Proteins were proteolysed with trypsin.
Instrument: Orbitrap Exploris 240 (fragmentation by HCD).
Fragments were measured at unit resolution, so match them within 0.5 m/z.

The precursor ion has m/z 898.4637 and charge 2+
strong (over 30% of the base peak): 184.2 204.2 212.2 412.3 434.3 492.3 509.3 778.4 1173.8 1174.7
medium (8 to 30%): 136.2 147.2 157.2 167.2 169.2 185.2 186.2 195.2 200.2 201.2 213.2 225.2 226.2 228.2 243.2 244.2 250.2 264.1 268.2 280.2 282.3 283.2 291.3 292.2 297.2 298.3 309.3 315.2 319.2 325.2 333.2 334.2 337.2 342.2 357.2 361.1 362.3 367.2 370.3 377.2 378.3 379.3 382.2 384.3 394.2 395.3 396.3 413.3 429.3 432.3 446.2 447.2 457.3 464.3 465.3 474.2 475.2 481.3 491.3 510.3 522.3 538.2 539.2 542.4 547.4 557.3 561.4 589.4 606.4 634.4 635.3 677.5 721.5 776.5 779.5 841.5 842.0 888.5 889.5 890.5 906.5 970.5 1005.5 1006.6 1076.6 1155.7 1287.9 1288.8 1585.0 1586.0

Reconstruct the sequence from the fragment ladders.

The precursor ion (m/z 898.4637, charge 2+) has a neutral mass of 1794.913 Da.

y series, C-terminal end first, starting from the mass of water plus a proton (19.018):
y1 147.2: +128.2 = K/Q
y2 204.2: +57.0 = G
y3 333.2: +129.0 = E
y4 434.3: +101.1 = T
y5 547.4: +113.1 = L/I
y6 634.4: +87.0 = S
y7 721.5: +87.1 = S
y8 778.4: +56.9 = G
y9 906.5: +128.1 = K/Q
y10 1005.5: +99.0 = V
y11 1076.6: +71.1 = A
y12 1173.8: +97.2 = P
y13 1287.9: +114.1 = N
y? 1585.0: +297.1 = unidentified residues
The last y ion falls 210.9 short of MH+, which corresponds to possibly N + P (order not shown)

b ions, from the N-terminus, starting at a proton (1.007):
b2 212.2: +211.2 = possibly N + P (order not shown)
b3 309.3: +97.1 = P
b4 396.3: +87.0 = S
b5 509.3: +113.0 = L/I

Together the steps give (211.2 Da)PSLNPAV(K/Q)GSSLTEG(K/Q), with each open stretch written as its mass. Mass does not tell L from I, so L stands for either.

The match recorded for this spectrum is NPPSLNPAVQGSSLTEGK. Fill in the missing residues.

211.2 = NP (calculated 211.096)
Whole peptide: calculated 1794.911 Da, measured 1794.913.

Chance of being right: 0.99
Annotated peaks: y1 (147.2) | a2 (184.2) | b2-NH3 (195.2) | y2 (204.2) | b2 (212.2) | b3-H2O (291.3) | b3-NH3 (292.2) | b3 (309.3) | y3-H2O (315.2) | y3 (333.2) | b4-NH3 (379.3) | b4 (396.3) | y4 (434.3) | a5 (481.3) | b5-H2O (491.3) | b5-NH3 (492.3) | b5 (509.3) | b5 M+1 (510.3) | y5 (547.4) | b6-NH3 (606.4) | y6 (634.4) | y6 M+1 (635.3) | y7 (721.5) | y8 (778.4) | y8 M+1 (779.5) | y17 2+ (841.5) | y9-H2O (888.5) | y9 (906.5) | y10 (1005.5) | y11 (1076.6) | y12 (1173.8) | y12 M+1 (1174.7) | y13 (1287.9) | y13 M+1 (1288.8) | y16 (1585.0) | y16 M+1 (1586.0)